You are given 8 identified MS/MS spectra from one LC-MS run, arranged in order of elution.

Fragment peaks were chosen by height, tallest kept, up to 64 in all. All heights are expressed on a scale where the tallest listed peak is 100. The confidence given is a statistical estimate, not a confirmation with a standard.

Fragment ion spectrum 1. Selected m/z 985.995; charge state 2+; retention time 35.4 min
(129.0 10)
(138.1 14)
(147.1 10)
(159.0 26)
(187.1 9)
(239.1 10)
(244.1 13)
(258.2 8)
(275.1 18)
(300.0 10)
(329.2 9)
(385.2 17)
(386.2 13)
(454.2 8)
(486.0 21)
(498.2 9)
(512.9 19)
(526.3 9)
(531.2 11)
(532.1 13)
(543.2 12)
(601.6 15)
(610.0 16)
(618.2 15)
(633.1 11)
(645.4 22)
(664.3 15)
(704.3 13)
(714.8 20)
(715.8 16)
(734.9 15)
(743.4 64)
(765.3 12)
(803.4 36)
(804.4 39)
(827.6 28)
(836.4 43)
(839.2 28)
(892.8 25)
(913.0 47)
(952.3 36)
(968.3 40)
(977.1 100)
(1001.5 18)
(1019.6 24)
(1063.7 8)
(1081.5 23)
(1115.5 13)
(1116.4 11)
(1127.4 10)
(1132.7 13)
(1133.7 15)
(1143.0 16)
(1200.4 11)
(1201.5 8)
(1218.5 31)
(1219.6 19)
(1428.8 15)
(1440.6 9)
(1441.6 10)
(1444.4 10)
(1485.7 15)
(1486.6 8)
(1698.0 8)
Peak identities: 147.1 is y1+; 275.1 is y2+; 531.2 is y4+; 645.4 is y5+; 839.2 is y7+; 952.3 is y8+; 1081.5 is y9+; 1218.5 is y10+; 610.0 is y10++; 1428.8 is y12+; 714.8 is y12++; 1485.7 is y13+; 743.4 is y13++; 836.4 is y14++; 892.8 is y15++; 187.1 is b2+; 300.0 is b3+; 486.0 is b4+; 543.2 is b5+; 1019.6 is b9+; 1132.7 is b10+; 1440.6 is b13+; 913.0 is b16++; 129.0 is y1-H2O+; 385.2 is y3-H2O+; 765.3 is y6-NH3+; 1200.4 is y10-H2O+; 1001.5 is b9-H2O+; 977.1 is precursor-H2O++; 1201.5 is y10-H2O+ M+1; 1219.6 is y10+ M+1; 1486.6 is y13+ M+1
Matches:
1. EGLWGPIHELGHNQQQK	0.99

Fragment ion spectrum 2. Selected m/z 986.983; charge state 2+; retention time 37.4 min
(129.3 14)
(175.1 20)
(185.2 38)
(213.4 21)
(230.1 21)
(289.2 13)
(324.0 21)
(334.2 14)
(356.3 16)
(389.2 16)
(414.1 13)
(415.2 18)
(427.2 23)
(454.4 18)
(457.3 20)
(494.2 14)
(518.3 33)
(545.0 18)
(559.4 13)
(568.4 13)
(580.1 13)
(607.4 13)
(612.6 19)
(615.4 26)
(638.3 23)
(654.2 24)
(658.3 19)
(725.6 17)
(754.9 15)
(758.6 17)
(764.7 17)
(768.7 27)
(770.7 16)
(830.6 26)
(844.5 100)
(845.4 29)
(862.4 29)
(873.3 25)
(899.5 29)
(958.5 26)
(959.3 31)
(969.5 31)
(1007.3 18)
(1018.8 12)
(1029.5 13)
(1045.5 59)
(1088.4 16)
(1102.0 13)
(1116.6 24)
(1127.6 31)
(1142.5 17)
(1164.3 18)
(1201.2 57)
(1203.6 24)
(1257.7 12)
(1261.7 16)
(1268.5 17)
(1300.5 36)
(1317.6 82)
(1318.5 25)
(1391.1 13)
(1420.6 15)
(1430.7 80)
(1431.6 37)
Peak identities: 175.1 is y1+; 389.2 is y3+; 518.3 is y4+; 844.5 is y7+; 958.5 is y8+; 1045.5 is y9+; 1116.6 is y10+; 1203.6 is y11+; 1317.6 is y12+; 1430.7 is y13+; 830.6 is y15++; 185.2 is b2+; 415.2 is b4+; 615.4 is y5-H2O+; 638.3 is b6-H2O+; 845.4 is y7+ M+1; 1318.5 is y12+ M+1; 1431.6 is y13+ M+1
Matches:
1. ALETQLNSASNPNDETIR	0.99

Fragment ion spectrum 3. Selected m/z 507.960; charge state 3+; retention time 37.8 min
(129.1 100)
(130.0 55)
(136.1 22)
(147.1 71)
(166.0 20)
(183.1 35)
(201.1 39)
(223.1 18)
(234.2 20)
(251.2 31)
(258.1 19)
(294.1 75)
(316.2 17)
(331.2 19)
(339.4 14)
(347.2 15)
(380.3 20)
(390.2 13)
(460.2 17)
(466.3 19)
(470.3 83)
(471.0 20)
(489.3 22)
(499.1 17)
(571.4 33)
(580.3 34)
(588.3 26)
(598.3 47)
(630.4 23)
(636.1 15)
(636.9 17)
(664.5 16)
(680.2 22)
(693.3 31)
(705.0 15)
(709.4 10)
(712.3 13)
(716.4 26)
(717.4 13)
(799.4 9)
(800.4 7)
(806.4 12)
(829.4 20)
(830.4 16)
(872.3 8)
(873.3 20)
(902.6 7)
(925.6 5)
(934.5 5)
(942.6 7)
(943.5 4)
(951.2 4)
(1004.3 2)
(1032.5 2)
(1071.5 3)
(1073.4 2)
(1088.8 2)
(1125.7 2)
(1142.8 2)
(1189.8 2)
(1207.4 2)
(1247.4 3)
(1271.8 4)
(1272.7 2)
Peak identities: 147.1 is y1+; 347.2 is y3+; 460.2 is y4+; 588.3 is y5+; 716.4 is y6+; 829.4 is y7+; 942.6 is y8+; 1071.5 is y9+; 1271.8 is y11+; 705.0 is y12++; 470.3 is y12+++; 251.2 is b2+; 380.3 is b3+; 580.3 is b5+; 693.3 is b6+; 806.4 is b7+; 934.5 is b8+; 129.1 is y1-H2O+; 258.1 is y2-H2O+; 925.6 is y8-NH3+; 223.1 is a2+; 717.4 is y6+ M+1; 943.5 is y8+ M+1; 1272.7 is y11+ M+1
Matches:
1. LHEAEILKQLAEK	0.99

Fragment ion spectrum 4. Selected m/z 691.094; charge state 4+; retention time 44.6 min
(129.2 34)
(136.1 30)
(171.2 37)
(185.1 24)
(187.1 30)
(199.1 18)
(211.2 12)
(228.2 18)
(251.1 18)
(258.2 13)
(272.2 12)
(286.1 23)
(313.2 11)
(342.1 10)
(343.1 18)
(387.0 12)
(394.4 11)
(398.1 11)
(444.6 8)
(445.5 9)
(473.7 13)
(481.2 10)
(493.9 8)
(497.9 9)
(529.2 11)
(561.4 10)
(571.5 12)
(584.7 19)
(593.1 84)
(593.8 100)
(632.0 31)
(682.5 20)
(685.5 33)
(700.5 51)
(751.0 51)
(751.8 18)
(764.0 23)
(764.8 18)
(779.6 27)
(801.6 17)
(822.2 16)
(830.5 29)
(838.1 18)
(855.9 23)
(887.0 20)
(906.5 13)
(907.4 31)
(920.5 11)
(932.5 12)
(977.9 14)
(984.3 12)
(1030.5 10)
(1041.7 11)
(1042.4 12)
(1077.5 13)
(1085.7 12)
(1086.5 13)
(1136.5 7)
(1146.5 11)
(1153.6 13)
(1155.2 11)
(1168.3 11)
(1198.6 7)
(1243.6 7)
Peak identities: 272.2 is y2+; 187.1 is y3++; 529.2 is y4+; 444.6 is y7++; 700.5 is y12++; 751.0 is y13++; 801.6 is y14++; 887.0 is y16++; 1042.4 is y18++; 199.1 is b2+; 313.2 is b3+; 1086.5 is b10-NH3+; 1243.6 is b12-H2O+; 171.2 is a2+; 1085.7 is y19++ or b10-H2O+; 136.1 is immonium Y
Matches:
1. VVNAAHSFYNGTTTLPISDEDRTPR	0.99

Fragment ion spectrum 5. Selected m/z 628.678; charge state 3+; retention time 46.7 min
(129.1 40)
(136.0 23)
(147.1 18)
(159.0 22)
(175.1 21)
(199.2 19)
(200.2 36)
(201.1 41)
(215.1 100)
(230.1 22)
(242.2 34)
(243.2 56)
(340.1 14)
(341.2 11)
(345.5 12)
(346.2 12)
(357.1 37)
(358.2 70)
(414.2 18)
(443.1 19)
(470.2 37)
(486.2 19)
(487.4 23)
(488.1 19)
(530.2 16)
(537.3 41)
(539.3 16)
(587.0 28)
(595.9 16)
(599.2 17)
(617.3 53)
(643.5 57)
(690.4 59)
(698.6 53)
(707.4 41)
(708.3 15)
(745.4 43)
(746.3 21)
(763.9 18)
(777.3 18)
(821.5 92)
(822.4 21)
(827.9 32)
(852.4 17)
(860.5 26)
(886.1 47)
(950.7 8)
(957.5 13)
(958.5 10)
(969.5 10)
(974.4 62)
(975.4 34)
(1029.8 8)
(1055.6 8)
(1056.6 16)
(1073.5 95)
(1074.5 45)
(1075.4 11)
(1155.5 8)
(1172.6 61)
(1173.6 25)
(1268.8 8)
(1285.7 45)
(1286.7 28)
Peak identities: 175.1 is y1+; 530.2 is y4+; 617.3 is y5+; 745.4 is y6+; 860.5 is y7+; 974.4 is y8+; 1073.5 is y9+; 537.3 is y9++; 1172.6 is y10+; 587.0 is y10++; 1285.7 is y11+; 643.5 is y11++; 707.4 is y12++; 763.9 is y13++; 821.5 is y14++; 886.1 is y15++; 243.2 is b2+; 358.2 is b3+; 957.5 is y8-NH3+; 340.1 is b3-H2O+; 215.1 is a2+; 746.3 is y6+ M+1; 975.4 is y8+ M+1; 1074.5 is y9+ M+1; 1173.6 is y10+ M+1; 1286.7 is y11+ M+1
Matches:
1. IEDLQLVVNDKSQNLR	0.99

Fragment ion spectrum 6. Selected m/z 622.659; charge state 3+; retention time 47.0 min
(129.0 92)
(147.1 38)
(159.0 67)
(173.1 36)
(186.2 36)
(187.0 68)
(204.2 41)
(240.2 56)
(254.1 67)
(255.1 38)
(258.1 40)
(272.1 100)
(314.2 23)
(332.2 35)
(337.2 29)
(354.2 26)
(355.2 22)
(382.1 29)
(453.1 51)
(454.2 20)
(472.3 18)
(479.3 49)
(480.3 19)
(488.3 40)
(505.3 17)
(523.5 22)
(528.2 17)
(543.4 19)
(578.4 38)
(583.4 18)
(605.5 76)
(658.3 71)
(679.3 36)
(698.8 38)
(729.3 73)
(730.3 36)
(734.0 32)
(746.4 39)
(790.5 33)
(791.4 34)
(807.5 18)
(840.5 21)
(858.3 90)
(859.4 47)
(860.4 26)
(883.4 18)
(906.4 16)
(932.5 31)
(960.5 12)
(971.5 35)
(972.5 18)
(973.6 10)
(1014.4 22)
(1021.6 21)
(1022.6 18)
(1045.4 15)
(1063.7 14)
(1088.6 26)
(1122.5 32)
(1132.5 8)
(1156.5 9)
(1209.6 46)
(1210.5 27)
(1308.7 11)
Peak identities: 147.1 is y1+; 204.2 is y2+; 332.2 is y3+; 479.3 is y4+; 240.2 is y4++; 578.4 is y5+; 679.3 is y6+; 807.5 is y7+; 906.4 is y8+; 1021.6 is y9+; 1122.5 is y10+; 1209.6 is y11+; 605.5 is y11++; 1308.7 is y12+; 698.8 is y13++; 734.0 is y14++; 791.4 is y15++; 840.5 is y16++; 187.0 is b2+; 960.5 is b10+; 129.0 is y1-H2O+; 186.2 is y2-H2O+; 314.2 is y3-H2O+; 382.1 is b4-H2O+; 453.1 is b5-H2O+; 159.0 is a2+; 258.1 is a3+; 454.2 is b5-H2O+ M+1; 480.3 is y4+ M+1; 1210.5 is y11+ M+1
Matches:
1. EGVNASVSTDVQTVFKGK	0.99

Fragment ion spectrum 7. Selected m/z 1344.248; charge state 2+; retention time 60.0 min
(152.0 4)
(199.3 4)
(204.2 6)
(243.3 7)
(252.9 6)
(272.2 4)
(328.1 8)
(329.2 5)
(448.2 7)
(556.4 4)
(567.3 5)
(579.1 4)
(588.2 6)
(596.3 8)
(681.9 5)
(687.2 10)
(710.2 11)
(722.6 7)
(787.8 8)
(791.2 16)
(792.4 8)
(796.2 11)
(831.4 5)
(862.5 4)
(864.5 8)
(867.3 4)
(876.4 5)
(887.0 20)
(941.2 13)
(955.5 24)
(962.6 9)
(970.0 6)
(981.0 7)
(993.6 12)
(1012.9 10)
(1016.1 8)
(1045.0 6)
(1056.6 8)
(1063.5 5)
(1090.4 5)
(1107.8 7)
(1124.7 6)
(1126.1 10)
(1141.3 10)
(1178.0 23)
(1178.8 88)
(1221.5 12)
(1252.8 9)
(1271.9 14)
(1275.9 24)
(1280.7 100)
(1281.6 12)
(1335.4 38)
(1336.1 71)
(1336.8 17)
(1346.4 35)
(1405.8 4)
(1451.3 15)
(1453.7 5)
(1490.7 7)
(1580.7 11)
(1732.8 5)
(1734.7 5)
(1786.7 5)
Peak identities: 448.2 is y4+; 955.5 is y8+; 1580.7 is y13+; 791.2 is y13++; 199.3 is b2+; 328.1 is b3+; 1107.8 is b11+; 1732.8 is b16+; 1178.0 is b21++; 1221.5 is b22++; 567.3 is y5-H2O+; 862.5 is b9-NH3+; 1090.4 is b11-NH3+; 1335.4 is precursor-H2O++; 1336.1 is precursor-NH3++
Matches:
1. VVEIAPAAQLDLQLRDRLTHDSVK	0.90

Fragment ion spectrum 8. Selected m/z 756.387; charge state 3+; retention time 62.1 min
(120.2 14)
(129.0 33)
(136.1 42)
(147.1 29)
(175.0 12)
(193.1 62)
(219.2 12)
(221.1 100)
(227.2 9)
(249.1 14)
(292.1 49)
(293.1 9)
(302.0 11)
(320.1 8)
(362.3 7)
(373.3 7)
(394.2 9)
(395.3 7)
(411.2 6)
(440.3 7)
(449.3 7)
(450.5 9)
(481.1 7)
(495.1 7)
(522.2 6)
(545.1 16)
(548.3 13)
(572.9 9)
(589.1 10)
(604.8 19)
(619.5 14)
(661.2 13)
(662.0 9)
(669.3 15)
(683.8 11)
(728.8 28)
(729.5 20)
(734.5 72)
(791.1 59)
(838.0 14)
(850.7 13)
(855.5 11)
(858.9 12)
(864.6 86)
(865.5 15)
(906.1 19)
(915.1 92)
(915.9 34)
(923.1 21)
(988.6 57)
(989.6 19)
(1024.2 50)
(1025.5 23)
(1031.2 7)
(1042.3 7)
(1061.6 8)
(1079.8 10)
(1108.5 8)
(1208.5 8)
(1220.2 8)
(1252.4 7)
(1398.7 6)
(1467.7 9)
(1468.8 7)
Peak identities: 147.1 is y1+; 373.3 is y3+; 545.1 is y5+; 1108.5 is y10+; 619.5 is y11++; 683.8 is y12++; 1467.7 is y13+; 734.5 is y13++; 791.1 is y14++; 864.6 is y15++; 915.1 is y16++; 988.6 is y17++; 1024.2 is y18++; 221.1 is b2+; 292.1 is b3+; 129.0 is y1-H2O+; 855.5 is y15-H2O++; 906.1 is y16-H2O++; 522.2 is b5-H2O+; 669.3 is b6-H2O+; 193.1 is a2+; 411.2 is a4+; 120.2 is immonium F; 136.1 is immonium Y; 1468.8 is y13+ M+1
Matches:
1. GYAFTFITEEQARHAGDIIK	0.99

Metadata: Organism(s): Xenopus laevis. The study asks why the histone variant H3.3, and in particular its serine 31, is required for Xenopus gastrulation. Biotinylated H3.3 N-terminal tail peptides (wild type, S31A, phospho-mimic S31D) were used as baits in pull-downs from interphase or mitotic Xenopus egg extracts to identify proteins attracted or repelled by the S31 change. Proteolytic enzyme: trypsin. For these measurements the instrument was Orbitrap Fusion and fragmentation was done by HCD. Expect fragment mass errors of up to 0.5 m/z.